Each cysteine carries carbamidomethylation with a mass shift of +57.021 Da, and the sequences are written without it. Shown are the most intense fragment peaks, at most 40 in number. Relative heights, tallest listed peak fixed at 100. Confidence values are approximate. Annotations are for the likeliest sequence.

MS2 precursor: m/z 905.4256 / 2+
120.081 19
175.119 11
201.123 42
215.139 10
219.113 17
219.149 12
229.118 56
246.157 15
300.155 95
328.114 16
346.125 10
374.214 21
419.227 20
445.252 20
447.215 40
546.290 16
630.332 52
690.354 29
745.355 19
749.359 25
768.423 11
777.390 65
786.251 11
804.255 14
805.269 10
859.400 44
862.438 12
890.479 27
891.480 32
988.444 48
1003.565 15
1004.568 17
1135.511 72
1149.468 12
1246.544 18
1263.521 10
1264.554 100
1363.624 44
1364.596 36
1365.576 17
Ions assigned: 175.119 y1 +R, 246.157 y2 +A, 374.214 y4 +GA, 445.252 y5 +A, 630.332 y7 +GQ, 745.355 y8 +D, 859.400 y9 +N, 988.444 y10 +E, 1135.511 y11 +F, 1264.554 y12 +E, 1363.624 y13 +V, 229.118 b2 +DI, 300.155 b3 +A, 546.290 b5 +FV, 1246.544 y12-H2O, 201.123 a2, 219.113 AF internal, 120.081 imm. F
Match: DIAFVEFENDGQAGAAR
P(correct): 99%
Monoisotopic mass: 1808.8329 Da; Precursor error: +2.0 ppm; Matched intensity: 61%; Bond coverage: 13 of 16; Neutral mass: 1808.837 Da

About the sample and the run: Source species: Homo sapiens. The experiment used HCD for fragmentation.